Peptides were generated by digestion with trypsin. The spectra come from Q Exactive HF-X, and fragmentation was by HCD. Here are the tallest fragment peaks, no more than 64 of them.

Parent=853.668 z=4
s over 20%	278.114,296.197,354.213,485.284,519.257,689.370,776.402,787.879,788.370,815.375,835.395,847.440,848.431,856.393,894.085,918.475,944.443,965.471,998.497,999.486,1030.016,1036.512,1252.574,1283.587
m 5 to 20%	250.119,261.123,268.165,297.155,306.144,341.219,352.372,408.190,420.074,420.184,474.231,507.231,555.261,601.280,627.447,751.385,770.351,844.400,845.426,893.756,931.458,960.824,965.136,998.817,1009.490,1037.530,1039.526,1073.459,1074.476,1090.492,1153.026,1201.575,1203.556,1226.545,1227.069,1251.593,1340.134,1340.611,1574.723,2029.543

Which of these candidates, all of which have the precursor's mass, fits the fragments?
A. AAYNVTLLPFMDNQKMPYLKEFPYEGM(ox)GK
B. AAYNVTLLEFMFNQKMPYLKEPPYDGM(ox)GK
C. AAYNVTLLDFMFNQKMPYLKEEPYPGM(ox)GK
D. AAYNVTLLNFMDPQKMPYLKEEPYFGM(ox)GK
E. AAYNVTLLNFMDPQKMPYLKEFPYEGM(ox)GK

D fits best.

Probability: 99%
Assignments:
408.190,y4
555.261,y5
815.375,y7
1073.459,y9
1201.575,y10
601.280,y10++
787.879,y13++
1030.016,y17++
1153.026,y19++
1283.587,y21++
1340.134,y22++
893.756,y22+++
931.458,y23+++
965.136,y24+++
306.144,b3
420.184,b4
519.257,b5
844.400,y14-H2O++
1251.593,y21-CH4SO++
845.426,b15-NH3++
341.219,internal-LLN
354.213,internal-PQK
894.085,y22+++ iso1
965.471,y24+++ iso1